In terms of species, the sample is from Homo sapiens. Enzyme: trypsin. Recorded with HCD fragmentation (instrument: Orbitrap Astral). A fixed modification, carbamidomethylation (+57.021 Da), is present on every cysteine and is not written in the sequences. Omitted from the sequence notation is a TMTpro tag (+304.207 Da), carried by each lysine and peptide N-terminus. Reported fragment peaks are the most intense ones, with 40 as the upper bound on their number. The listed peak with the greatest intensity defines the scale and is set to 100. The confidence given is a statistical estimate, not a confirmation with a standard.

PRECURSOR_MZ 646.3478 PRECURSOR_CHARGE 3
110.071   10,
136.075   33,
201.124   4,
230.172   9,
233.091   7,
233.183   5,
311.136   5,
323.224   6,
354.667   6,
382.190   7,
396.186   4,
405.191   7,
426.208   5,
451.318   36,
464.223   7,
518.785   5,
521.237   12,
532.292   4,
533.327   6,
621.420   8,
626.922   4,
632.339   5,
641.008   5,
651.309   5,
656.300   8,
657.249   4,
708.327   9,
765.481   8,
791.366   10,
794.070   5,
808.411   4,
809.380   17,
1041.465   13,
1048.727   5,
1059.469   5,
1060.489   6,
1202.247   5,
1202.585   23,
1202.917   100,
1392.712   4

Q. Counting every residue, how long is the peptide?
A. Length: 13 residues.

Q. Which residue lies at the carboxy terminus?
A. K, lysine.

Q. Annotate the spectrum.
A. [(451.318, "y1"), (621.420, "y3"), (765.481, "y5"), (651.309, "b3"), (708.327, "b4"), (809.380, "b5"), (1059.469, "b7"), (791.366, "b5-H2O"), (1041.465, "b7-H2O"), (136.075, "Y immonium")]

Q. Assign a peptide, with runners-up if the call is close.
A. CGEGTYSLGSGIK [almost certain, 99%]